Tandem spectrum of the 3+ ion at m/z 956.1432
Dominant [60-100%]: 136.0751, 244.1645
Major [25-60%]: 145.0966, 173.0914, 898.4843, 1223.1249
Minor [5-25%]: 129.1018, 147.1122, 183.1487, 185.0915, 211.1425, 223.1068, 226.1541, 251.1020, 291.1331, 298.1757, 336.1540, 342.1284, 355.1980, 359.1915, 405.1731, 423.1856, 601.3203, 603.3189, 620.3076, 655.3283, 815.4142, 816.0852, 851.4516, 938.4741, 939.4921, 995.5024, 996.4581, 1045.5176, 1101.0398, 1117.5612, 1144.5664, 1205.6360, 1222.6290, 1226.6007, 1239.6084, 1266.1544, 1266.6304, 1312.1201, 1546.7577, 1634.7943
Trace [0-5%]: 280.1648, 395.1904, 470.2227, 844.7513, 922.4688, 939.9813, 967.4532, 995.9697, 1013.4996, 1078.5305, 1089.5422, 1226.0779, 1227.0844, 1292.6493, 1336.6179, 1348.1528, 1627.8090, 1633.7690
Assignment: TAYSPLGSPDRPWAKPEDPSLLEDPK [confident]
Formula: C129H196N32O42 | Calculated mass: 2865.4185 Da | Mass error: -3.7 ppm | Matched intensity: 76% | Backbone bonds with an ion: 13 of 25 | Residues the ladder does not order: T1-A2, P5-L6, G7-S8, P9-D10, R11-K15, P16-E17, P19-L21, L22-E23
Peaks accounted for: 244.1645 (y2), 136.0751 (imm Y), 898.4843 (y8), 173.0914 (b2), 1223.1249 (y22^2 isotope), 145.0966 (a2), 655.3283 (int(PSLLED)), 336.1540 (b3), 129.1018 (y1-H2O), 251.1020 (int(YS)), 1239.6084 (y11), 226.1541 (y2-H2O), 1222.6290 (y22^2), 423.1856 (b4), 183.1487 (int(PL-CO)), 147.1122 (y1), 223.1068 (int(YS-CO)), 1117.5612 (y20^2), 342.1284 (int(PED)), 298.1757 (int(SPL)), 995.5024 (y9-H2O), 359.1915 (y3), 405.1731 (b4-H2O), 185.0915 (int(SP)), 211.1425 (int(PL)), 1266.1544 (y23^2), 939.4921 (y16^2), 601.3203 (y5), 355.1980 (int(KPE)), 1045.5176 (y18^2), 620.3076 (y11^2), 1312.1201 (b24^2), 1627.8090 (b15), 395.1904 (a4), 280.1648 (int(SPL-H2O)), 1013.4996 (y9), 470.2227 (y4-H2O)

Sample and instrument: The sample originates from Homo sapiens. Frag. method: HCD.